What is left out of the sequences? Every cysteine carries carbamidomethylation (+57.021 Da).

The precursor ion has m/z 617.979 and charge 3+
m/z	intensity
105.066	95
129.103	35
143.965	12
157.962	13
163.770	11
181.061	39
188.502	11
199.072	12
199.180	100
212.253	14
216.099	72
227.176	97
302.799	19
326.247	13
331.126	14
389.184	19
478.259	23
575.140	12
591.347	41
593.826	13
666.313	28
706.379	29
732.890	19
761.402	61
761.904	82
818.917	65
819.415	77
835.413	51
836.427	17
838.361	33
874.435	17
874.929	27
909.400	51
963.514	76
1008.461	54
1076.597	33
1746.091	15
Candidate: SQDGPYQIKEDITTTR (prob. 99%)
Modifications: none
Molecular formula: C78H126N22O30
Bonds covered: 9 of 15
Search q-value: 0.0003
Measured neutral mass: 1850.915 Da
Stretches of unproven order: S1-Q2, P5-Q7, T13-R16
Peaks accounted for: b2-NH3 at 199.072 | b2 at 216.099 | b3 at 331.126 | int(PYQ) at 389.184 | y4 at 478.259 | y5 at 591.347 | y10-H2O++ at 593.826 | y6 at 706.379 | y12++ at 732.890 | y13++ at 761.402 | y13++ M+1 at 761.904 | y14++ at 818.917 | y14++ M+1 at 819.415 | y7 at 835.413 | y15-NH3++ at 874.435 | y15-NH3++ M+1 at 874.929 | y8 at 963.514 | y9 at 1076.597

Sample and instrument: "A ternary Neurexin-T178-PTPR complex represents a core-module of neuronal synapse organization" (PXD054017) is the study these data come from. Species listed for the study: Mus musculus and Rattus norvegicus. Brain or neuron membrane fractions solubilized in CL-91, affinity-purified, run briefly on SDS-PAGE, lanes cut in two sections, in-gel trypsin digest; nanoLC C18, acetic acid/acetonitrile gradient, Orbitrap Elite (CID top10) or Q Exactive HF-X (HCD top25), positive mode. Digestion was done with trypsin. Tandem mass spectra were obtained by HCD.